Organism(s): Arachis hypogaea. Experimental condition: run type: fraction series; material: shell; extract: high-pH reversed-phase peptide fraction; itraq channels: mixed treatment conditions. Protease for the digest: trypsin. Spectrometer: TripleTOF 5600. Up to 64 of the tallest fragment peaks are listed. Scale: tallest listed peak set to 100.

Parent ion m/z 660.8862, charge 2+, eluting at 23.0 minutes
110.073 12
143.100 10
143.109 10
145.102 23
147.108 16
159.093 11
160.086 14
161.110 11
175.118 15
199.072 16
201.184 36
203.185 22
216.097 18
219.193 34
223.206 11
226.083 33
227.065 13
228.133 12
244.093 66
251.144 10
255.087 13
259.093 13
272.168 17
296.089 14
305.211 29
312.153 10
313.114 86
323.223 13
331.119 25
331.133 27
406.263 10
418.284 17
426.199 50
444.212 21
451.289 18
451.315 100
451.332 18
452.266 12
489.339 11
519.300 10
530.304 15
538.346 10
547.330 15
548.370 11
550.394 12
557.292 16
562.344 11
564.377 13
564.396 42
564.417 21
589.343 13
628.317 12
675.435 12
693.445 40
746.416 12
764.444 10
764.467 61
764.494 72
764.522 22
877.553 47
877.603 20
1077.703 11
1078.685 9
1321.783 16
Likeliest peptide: NESLIAELK(+304.21)
Assignment confidence: 99%
Molecular formula: C51[13C]7H101N14[15N]O19
Theoretical neutral mass: 1319.7603 Da
Intensity explained: 48%
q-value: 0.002
Measured neutral mass: 1319.758 Da
Ion assignments: y1 (451.32), b3-H2O (313.11), y4 (764.49), b2 (244.09), b4-H2O (426.20), y5 (877.55), y2 (564.40), y3 (693.45), b2-H2O (226.08), tag ion (305.21), b3 (331.12), b4 (444.21), a2 (216.10), b5 (557.29), b2-NH3 (227.07), y3-H2O (675.44), y7 (1077.70)